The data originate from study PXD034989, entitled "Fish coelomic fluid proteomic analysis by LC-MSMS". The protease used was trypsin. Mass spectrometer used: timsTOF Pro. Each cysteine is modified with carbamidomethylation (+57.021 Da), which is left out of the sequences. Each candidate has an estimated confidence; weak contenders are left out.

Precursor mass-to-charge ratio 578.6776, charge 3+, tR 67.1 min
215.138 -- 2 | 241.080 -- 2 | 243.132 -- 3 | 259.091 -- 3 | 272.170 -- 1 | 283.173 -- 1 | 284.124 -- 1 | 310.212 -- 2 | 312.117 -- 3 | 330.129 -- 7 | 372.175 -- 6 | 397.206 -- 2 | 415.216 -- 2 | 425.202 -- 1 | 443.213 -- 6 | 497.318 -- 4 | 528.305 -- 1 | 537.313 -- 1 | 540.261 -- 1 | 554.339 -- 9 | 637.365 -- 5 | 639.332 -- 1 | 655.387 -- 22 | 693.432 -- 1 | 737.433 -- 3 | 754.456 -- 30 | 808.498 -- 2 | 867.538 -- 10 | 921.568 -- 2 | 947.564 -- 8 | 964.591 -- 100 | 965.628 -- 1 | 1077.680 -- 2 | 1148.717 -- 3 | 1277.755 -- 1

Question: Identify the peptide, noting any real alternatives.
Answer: TIIEEAIPIVTGPKPR
Chance of being right: 0.99

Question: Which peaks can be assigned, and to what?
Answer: 272.170 [y2]; 497.318 [y4]; 554.339 [y5]; 655.387 [y6]; 754.456 [y7]; 867.538 [y8]; 964.591 [y9]; 1077.680 [y10]; 1148.717 [y11]; 1277.755 [y12]; 215.138 [b2]; 537.313 [y5-NH3]; 737.433 [y7-NH3]; 947.564 [y9-NH3]; 310.212 [b3-H2O]; 639.332 [b6-H2O]; 241.080 [EE-H2O internal]; 243.132 [IE internal]; 259.091 [EE internal]; 312.117 [EEA-H2O internal]; 330.129 [EEA internal]; 372.175 [IEE internal]; 443.213 [IEEA internal]

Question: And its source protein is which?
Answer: Vitellogenin domain-containing protein (A0A8C1W8P9, Cyprinus carpio), residues 739 to 754 (other genes whose proteins hold it: 18).

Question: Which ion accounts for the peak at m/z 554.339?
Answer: The peak at m/z 554.339 is y5: the last 5 residues (GPKPR), charge 1+.

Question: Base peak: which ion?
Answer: Peak m/z 964.591 -> y9: the last 9 residues (PIVTGPKPR), charge 1+.